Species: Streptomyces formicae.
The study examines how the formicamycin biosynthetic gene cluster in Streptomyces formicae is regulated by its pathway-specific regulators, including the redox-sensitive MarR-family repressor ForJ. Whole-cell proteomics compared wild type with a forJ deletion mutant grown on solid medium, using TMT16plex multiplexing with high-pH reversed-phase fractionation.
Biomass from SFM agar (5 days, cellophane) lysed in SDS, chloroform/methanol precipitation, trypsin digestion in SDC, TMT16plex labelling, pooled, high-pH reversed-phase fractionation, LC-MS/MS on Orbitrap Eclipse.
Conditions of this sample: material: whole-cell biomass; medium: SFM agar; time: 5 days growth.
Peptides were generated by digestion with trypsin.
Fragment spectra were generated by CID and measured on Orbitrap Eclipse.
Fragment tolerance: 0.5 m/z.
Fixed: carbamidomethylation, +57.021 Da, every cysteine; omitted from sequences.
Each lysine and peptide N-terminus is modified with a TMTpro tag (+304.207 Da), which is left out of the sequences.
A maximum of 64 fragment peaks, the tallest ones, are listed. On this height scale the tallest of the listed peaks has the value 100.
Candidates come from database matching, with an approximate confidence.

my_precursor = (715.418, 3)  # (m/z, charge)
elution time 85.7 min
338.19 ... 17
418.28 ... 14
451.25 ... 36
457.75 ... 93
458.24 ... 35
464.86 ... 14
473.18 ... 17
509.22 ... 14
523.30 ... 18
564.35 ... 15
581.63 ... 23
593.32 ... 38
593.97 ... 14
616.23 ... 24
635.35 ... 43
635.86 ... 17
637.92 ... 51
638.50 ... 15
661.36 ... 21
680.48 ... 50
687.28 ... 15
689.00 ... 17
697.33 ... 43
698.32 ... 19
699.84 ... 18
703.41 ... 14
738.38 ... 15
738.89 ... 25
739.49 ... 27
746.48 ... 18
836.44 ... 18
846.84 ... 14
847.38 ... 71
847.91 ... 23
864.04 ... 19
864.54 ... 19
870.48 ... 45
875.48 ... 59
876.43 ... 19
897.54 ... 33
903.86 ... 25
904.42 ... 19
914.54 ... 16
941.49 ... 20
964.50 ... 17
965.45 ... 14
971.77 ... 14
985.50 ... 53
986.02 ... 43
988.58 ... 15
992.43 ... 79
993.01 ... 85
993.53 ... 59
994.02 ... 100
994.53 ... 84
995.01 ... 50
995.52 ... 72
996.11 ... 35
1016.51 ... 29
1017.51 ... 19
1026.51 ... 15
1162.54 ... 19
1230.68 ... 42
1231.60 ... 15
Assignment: LAAGEELLEPRPLYLR (prob. 99%)
Calculated mass: 2143.2326 Da; Explained intensity: 29%; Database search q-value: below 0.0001; Protein: TsaB protein, required for threonylcarbamoyladenosine (T(6)A) formation in tRNA (KY5_4839, A0A291QEC8); Protein positions: 187-202; Organism: Streptomyces formicae; Order not shown by the fragments: A2-E5, L8-E9, P10-R11, Y14-L15
Peak annotations:
y3: 451.25
y4: 564.35
y5: 661.36
y7: 914.54
y7++: 457.75
y10++: 635.35
y11++: 699.84
y15++: 864.04
b1: 418.28
b5: 746.48
b6: 875.48
b7: 988.58
b9: 1230.68
b9++: 616.23
b13++: 847.38
b15++: 985.50
b6 isotope: 876.43
b9 isotope: 1231.60